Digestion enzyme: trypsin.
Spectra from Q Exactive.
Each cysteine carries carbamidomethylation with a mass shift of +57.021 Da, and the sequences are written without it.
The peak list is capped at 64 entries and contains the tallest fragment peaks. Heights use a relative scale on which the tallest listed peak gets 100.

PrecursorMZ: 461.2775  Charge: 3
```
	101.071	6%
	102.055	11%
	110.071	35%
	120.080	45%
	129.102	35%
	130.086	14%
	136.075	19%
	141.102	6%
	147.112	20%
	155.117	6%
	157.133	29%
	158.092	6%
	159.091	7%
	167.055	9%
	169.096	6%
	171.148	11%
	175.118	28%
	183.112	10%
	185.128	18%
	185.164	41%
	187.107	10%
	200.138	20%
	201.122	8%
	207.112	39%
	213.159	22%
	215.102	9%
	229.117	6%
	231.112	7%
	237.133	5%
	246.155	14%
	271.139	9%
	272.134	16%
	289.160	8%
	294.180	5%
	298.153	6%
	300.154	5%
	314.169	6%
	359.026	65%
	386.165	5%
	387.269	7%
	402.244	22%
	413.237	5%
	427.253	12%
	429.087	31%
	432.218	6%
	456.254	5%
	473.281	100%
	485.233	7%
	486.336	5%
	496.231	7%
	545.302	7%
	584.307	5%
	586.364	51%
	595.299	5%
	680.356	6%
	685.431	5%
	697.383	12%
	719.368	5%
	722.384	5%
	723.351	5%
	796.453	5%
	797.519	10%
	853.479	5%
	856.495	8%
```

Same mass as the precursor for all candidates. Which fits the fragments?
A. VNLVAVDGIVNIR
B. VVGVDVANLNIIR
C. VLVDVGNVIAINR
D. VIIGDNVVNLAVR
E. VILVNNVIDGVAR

Chosen: C (VLVDVGNVIAINR).

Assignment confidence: 99%
Peak labels:
158.092: y1-17
175.118: y1
185.164: a2
213.159: b2
271.139: int. VGN
272.134: y2-17
289.160: y2
314.169: int. VDV
386.165: int. DVGN
402.244: y3
427.253: b4
456.254: y4-17
473.281: y4
586.364: y5
680.356: b7-17
685.431: y6
697.383: b7
796.453: b8
856.495: y8